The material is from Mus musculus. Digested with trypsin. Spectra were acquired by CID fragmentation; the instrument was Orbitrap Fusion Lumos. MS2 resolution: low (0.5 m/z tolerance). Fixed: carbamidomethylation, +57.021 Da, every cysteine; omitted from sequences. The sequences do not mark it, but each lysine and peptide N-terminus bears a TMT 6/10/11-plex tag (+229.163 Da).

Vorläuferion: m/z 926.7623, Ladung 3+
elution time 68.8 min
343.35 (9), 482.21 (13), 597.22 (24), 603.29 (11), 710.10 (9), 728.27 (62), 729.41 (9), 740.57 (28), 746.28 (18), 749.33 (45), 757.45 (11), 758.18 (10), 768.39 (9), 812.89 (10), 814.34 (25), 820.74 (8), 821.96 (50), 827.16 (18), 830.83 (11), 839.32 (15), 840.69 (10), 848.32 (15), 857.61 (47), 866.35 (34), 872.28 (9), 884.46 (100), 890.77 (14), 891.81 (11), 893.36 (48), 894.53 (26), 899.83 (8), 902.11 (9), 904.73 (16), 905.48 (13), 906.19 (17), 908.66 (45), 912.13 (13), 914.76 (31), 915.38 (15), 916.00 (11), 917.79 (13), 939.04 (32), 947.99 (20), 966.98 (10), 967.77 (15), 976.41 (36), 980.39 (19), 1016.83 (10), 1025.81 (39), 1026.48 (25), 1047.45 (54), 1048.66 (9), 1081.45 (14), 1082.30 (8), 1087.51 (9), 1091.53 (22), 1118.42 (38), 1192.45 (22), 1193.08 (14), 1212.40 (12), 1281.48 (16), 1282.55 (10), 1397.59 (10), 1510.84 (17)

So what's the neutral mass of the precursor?
Neutral mass: 2777.265 Da; formula: (m/z − 1.00728) × 3.

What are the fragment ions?
482.21 [y4+], 597.22 [y5+], 728.27 [y6+], 827.16 [y7+], 884.46 [y8+], 1047.45 [y9+], 1118.42 [y10+], 1281.48 [y11+], 820.74 [y15++], 899.83 [y17++], 343.35 [b1+], 746.28 [b5+], 893.36 [b6+], 980.39 [b7+], 1081.45 [b8+], 830.83 [b14++], 866.35 [b15++], 947.99 [b16++], 976.41 [b17++], 1025.81 [b18++], 1091.53 [b19++], 1192.45 [b21++], 768.39 [y14-H2O++], 821.96 [b14-H2O++], 857.61 [b15-H2O++], 939.04 [b16-H2O++], 749.33 [b13++ or y13++], 1016.83 [y19++ or b18-H2O++], 729.41 [y6+ iso1], 894.53 [b6+ iso1]

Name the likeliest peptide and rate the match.
LSGQMFSTGSGNTYAYGVMDSGYR [very high]

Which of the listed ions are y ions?
y4, y5, y6, y7, y8, y9, y10, y11, y15 and y17.

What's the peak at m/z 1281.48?
The signal at m/z 1281.48 corresponds to y11+, namely the last 11 residues (YAYGVMDSGYR), charge 1+.